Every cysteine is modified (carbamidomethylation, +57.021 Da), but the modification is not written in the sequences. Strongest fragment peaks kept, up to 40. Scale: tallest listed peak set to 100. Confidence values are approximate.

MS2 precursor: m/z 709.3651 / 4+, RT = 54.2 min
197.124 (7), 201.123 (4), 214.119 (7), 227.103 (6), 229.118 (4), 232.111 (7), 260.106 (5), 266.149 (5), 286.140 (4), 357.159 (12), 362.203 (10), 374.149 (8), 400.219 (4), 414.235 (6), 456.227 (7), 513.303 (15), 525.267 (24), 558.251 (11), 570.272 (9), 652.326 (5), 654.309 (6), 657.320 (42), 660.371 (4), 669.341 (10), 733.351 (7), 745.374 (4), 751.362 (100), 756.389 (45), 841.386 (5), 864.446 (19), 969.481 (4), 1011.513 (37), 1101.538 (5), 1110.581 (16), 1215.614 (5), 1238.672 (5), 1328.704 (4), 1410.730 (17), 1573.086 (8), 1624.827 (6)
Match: NEKGEVVPVCVNVGDKVFLPEYGGTK (0.90)
PTMs: only the fixed ones
Theoretical neutral mass: 2833.4320 Da
Mass error: -0.3 ppm
Matched intensity: 85%
Bonds covered: 12 of 25
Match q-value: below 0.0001
Taxon: Schistosoma mansoni
Residues the ladder does not order: N1-E5, P8-V13, G14-D15, G23-K26
Peak identities: 751.362 [y7], 756.389 [b7], 657.320 [b6], 1011.513 [y9], 525.267 [y5], 864.446 [y8], 1410.730 [y13], 1110.581 [y10], 357.159 [int(PVC)], 558.251 [b5], 669.341 [int(PVCVNV)], 362.203 [y4], 570.272 [int(PVCVN)], 374.149 [int(CVN)], 232.111 [int(VC-CO)], 456.227 [int(VPVC)], 733.351 [y7-H2O], 214.119 [int(VN)], 654.309 [y6], 414.235 [int(KGEV)], 227.103 [int(PE)], 260.106 [int(VC)], 1238.672 [y11], 286.140 [int(GEV)], 400.219 [int(VGDK)], 201.123 [int(EV-CO)], 229.118 [int(EV)]

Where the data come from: Origin (species): Schistosoma mansoni. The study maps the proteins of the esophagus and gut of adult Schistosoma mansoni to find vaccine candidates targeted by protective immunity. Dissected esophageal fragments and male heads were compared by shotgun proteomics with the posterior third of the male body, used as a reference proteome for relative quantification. Experimental condition: material: esophageal fragment; time: adult, 45 days after mouse infection. Peptides were produced with trypsin as the protease.